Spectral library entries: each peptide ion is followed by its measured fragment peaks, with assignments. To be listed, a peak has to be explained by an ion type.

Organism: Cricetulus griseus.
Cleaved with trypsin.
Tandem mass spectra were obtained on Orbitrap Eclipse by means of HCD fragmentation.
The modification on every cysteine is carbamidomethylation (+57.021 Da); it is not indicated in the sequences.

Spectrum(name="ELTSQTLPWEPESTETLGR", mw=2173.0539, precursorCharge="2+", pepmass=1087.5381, ms2={175.119: (0.04, "y1"), 215.139: (0.03, "a2"), 216.098: (0.04, "int(SQ)"), 232.141: (0.03, "y2"), 243.134: (0.02, "b2"), 299.135: (0.05, "int(TSQ-H2O)"), 317.146: (0.03, "int(TSQ)"), 326.172: (0.05, "b3-H2O"), 344.182: (0.03, "b3"), 413.205: (0.02, "b4-H2O"), 418.195: (0.02, "int(TSQT)"), 430.231: (0.02, "int(LTSQ)"), 446.272: (0.02, "y4"), 531.279: (0.02, "a5"), 541.263: (0.03, "b5-H2O"), 559.275: (0.02, "b5"), 642.311: (0.10, "b6-H2O"), 660.321: (0.05, "b6"), 701.339: (0.02, "y12 2+"), 755.395: (0.05, "b7-H2O"), 757.879: (0.02, "y13 2+"), 763.396: (0.04, "y7"), 773.406: (0.03, "b7"), 989.491: (0.29, "y9"), 1118.534: (0.06, "y10"), 1304.614: (0.04, "y11"), 1383.655: (0.02, "y12-H2O"), 1384.649: (0.02, "y12-NH3"), 1401.665: (1.00, "y12"), 1514.747: (0.09, "y13"), 1615.795: (0.07, "y14"), 1726.844: (0.02, "y15-NH3")})
How sure: 0.99